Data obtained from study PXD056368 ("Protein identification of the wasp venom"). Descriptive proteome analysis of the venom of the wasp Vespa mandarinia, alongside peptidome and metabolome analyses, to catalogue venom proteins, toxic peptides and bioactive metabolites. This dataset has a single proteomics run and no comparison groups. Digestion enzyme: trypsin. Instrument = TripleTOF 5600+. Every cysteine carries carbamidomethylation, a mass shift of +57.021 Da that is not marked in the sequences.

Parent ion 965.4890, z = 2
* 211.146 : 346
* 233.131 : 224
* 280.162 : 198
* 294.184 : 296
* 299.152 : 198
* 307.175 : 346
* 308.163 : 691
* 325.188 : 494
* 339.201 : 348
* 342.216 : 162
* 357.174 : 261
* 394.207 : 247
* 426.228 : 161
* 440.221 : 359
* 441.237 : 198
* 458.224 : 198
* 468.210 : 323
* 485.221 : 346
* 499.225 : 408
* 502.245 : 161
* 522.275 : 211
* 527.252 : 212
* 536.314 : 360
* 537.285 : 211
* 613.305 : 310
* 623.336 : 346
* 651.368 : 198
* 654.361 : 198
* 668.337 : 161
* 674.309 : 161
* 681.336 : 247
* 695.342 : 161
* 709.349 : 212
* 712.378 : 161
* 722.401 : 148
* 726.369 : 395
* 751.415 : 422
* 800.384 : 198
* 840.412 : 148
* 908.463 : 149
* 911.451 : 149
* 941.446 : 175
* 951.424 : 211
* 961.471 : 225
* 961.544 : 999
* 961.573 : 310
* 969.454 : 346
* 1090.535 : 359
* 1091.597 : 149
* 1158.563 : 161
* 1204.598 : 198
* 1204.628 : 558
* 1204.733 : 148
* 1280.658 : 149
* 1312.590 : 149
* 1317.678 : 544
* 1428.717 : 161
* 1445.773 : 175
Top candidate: NPLCQLNEPIQSELFK
Confidence: very strong, 99%
Theoretical neutral mass: 1928.9666 Da | Bond coverage: 9 of 15 | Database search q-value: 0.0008 | Residues the ladder does not order: N1-L3, Q5-L6, P9-I10, E13-L14, F15-K16
Identified fragments: y8 (961.54); b3-NH3 (308.16); y10 (1204.63); b3 (325.19); y6 (751.42); b6 (726.37); y4 (536.31); b3-H2O (307.18); b4 (485.22); y5 (623.34); b8 (969.45); y2 (294.18); b6-NH3 (709.35); y9-NH3 2+ (537.29); int. IQSE (458.22); y12 (1445.77); b7 (840.41)